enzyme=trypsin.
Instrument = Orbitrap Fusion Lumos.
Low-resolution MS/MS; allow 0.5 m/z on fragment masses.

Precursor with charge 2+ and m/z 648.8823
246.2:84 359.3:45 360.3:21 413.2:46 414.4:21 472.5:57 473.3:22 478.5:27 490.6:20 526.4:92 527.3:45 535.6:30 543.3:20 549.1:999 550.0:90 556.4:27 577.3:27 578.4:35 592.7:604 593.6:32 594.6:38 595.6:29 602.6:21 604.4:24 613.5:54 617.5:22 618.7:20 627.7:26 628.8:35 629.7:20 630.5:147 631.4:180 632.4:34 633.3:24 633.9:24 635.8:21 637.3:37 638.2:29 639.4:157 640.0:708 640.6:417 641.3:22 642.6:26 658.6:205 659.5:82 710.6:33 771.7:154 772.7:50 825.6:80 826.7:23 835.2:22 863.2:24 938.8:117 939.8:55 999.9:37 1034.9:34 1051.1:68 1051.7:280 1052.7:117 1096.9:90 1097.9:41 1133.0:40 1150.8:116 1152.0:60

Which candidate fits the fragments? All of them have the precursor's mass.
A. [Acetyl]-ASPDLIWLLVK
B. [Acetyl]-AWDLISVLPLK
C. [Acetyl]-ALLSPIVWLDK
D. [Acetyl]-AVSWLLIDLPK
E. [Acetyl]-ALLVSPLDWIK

A. The counts of b and y ions that match are 16 for A, 3 for B, 4 for C, 4 for D and 5 for E.

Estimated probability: 99%
Peak identities: y2 at 246.2 | y3 at 359.3 | b4 at 413.2 | y4 at 472.5 | y4 isotope at 473.3 | b5 at 526.4 | y9++ at 549.1 | y10++ at 592.7 | b6 at 639.4 | precursor-H2O++ at 640.0 | y5 at 658.6 | y5 isotope at 659.5 | y6 at 771.7 | y6 isotope at 772.7 | b7 at 825.6 | b7 isotope at 826.7 | b8 at 938.8 | b8 isotope at 939.8 | y8 at 999.9 | b9 at 1051.7 | b9 isotope at 1052.7 | y9 at 1096.9 | y9 isotope at 1097.9 | b10 at 1150.8 | b10 isotope at 1152.0